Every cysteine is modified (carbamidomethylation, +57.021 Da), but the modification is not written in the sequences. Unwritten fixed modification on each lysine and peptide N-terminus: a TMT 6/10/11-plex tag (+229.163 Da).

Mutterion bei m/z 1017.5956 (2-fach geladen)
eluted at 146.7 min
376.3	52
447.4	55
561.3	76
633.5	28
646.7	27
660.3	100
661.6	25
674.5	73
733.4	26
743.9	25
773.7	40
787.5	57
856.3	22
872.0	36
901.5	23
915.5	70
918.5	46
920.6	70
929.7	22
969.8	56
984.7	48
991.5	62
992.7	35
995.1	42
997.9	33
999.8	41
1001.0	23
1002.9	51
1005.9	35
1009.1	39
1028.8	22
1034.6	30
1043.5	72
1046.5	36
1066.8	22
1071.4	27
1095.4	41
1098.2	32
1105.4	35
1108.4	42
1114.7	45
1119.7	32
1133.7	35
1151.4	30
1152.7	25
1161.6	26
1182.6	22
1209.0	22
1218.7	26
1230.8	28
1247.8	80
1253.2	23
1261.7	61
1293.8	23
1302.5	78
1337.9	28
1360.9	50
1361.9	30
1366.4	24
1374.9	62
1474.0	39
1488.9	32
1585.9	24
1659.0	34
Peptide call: AMEIIQQAFINVAK
ID confidence: near certain
PTMs: only the fixed ones
Theoretical neutral mass: 2033.1749 Da
Precursor mass error: +0.9 ppm
Bonds covered: 11 of 13
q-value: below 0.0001
Protein: Interferon-induced GTP-binding protein Mx2 (MX2, P20592)
Location: 523-536
Residues whose order the peaks leave open: A1-E3
Fragment matches:
376.3	52 [y1]
447.4	55 [y2]
561.3	76 [b3]
633.5	28 [unassigned]
646.7	27 [unassigned]
660.3	100 [y4]
661.6	25 [unassigned]
674.5	73 [b4]
733.4	26 [unassigned]
743.9	25 [unassigned]
773.7	40 [y5]
787.5	57 [b5]
856.3	22 [unassigned]
872.0	36 [unassigned]
901.5	23 [unassigned]
915.5	70 [b6]
918.5	46 [unassigned]
920.6	70 [y6]
929.7	22 [unassigned]
969.8	56 [unassigned]
984.7	48 [unassigned]
991.5	62 [y7]
992.7	35 [unassigned]
995.1	42 [unassigned]
997.9	33 [unassigned]
999.8	41 [unassigned]
1001.0	23 [unassigned]
1002.9	51 [unassigned]
1005.9	35 [unassigned]
1009.1	39 [unassigned]
1028.8	22 [unassigned]
1034.6	30 [unassigned]
1043.5	72 [b7]
1046.5	36 [unassigned]
1066.8	22 [unassigned]
1071.4	27 [unassigned]
1095.4	41 [unassigned]
1098.2	32 [unassigned]
1105.4	35 [unassigned]
1108.4	42 [unassigned]
1114.7	45 [b8]
1119.7	32 [y8]
1133.7	35 [unassigned]
1151.4	30 [unassigned]
1152.7	25 [unassigned]
1161.6	26 [unassigned]
1182.6	22 [unassigned]
1209.0	22 [unassigned]
1218.7	26 [unassigned]
1230.8	28 [y9-NH3]
1247.8	80 [y9]
1253.2	23 [unassigned]
1261.7	61 [b9]
1293.8	23 [unassigned]
1302.5	78 [unassigned]
1337.9	28 [unassigned]
1360.9	50 [y10]
1361.9	30 [y10 isotope]
1366.4	24 [unassigned]
1374.9	62 [b10]
1474.0	39 [y11]
1488.9	32 [b11]
1585.9	24 [y12-NH3]
1659.0	34 [b13]

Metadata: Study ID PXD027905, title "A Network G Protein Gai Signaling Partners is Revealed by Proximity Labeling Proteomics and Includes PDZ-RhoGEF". Taxon: Homo sapiens. Proteolysis: trypsin. Recorded with CID fragmentation (instrument: Orbitrap Fusion). Fragment masses are of low resolution, good to about 0.5 m/z.